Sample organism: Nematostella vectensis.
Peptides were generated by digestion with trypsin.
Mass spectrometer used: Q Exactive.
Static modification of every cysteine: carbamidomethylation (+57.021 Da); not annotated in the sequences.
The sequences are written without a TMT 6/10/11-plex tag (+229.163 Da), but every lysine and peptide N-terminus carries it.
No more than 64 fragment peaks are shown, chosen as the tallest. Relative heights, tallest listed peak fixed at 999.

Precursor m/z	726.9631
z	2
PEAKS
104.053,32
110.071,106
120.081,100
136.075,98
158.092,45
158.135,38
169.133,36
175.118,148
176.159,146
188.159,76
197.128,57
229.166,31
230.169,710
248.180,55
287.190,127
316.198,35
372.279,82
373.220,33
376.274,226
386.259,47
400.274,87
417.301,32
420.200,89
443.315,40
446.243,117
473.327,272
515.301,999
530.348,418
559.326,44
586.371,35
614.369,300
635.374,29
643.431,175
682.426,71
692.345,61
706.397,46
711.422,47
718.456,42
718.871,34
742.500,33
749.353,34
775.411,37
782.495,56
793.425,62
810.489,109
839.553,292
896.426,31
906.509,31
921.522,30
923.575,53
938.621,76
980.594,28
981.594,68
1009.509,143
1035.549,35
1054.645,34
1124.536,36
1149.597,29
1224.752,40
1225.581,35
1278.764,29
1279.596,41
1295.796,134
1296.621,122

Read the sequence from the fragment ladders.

The precursor appears at m/z 726.9631 with charge 2+; its neutral mass is 1451.912 Da.

y series read C-terminus first; origin at water plus a proton (19.018):
y1 376.274: +357.256 = K(+229.16)
y2 473.327: +97.053 = P
y3 530.348: +57.021 = G
y4 643.431: +113.083 = L/I
y5 742.500: +99.069 = V
y6 839.553: +97.053 = P
y7 938.621: +99.068 = V
Intact peptide (MH+) less the final y ion: 514.30 = a gap (could be E + R, or V + W, after taking off the terminal +229.16, in either order)

Starting from a proton (1.007), the b series reads from the N-terminus:
b1 287.190: +286.183 = G with the terminal +229.16
b2 400.274: +113.084 = L/I
b3 515.301: +115.027 = D
b4 614.369: +99.068 = V
b5 711.422: +97.053 = P
b6 810.489: +99.067 = V
b7 923.575: +113.086 = L/I
b8 980.594: +57.019 = G
Gap from the last b ion to MH+ - H2O: 454.31 = a gap (could be K(+229.16) + P, in either order)

The peptide that matches is GLDVPVLGPK, with a calculated mass of 1451.912 Da. The ladders do not distinguish L from I.

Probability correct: 99%
Peak labels: y1 at 376.274; y2 at 473.327; y3 at 530.348; y4 at 643.431; y5 at 742.500; y6 at 839.553; y7 at 938.621; b1 at 287.190; b2 at 400.274; b3 at 515.301; b4 at 614.369; b5 at 711.422; b6 at 810.489; b7 at 923.575; b8 at 980.594; a2 at 372.279; a4 at 586.371; a6 at 782.495; int. VP-CO at 169.133; int. VP at 197.128; intact tag at 230.169